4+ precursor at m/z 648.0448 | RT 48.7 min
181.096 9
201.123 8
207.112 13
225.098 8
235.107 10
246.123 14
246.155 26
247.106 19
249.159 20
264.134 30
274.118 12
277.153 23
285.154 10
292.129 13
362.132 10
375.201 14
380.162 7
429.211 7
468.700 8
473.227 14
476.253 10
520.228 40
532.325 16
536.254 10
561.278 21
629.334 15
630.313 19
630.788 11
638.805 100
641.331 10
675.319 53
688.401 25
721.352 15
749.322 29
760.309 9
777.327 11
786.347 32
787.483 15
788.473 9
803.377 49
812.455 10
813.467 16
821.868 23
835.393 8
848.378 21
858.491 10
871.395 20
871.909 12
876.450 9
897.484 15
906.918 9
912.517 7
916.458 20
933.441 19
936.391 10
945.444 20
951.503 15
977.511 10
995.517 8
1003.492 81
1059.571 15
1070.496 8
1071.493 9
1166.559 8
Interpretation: [Carbamidomethyl]-C[Carbamidomethyl]FEKNEAIQAAHDAVAQEGQC[Carbamidomethyl]R [20%]; C[Carbamidomethyl]FEK[Carbamidomethyl]NEAIQAAHDAVAQEGQC[Carbamidomethyl]R [5%]
These differ only in where the modification sits.
Observed mass: 2588.150 Da
Fragment matches (top candidate):
ion	m/z
y6-H2O++	380.162
b7++	468.700
y4	520.228
y6-NH3	760.309
y6	777.327
b13++	786.347
b14++	821.868
y7	848.378
b15++	871.395
b16++	906.918
b7	936.391

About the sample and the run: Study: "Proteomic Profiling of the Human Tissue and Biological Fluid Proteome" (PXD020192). The sample was obtained from Homo sapiens. Proteins were digested with trypsin. Mass spectrometer: Q Exactive HF. Fragmentation method: HCD.